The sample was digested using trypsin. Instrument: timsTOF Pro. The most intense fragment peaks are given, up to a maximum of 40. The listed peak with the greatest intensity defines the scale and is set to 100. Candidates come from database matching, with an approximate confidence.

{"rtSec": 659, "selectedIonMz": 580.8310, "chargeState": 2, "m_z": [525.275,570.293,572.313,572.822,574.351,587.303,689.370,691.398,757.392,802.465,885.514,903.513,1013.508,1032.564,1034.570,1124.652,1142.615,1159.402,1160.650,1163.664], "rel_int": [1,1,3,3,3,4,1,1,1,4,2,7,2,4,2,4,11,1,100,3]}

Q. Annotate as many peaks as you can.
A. y_5 (574.35) | y_6 +D (689.37) | y_7 +L (802.47) | y_8 +T (903.51) | y_9 +E (1032.56) | b_5 (587.30) | b_8 +KGL (885.51) | precursor-NH3++ (572.31) | precursor (1160.65)

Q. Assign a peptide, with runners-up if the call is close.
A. KETLDKGLEK (almost certain, 99%)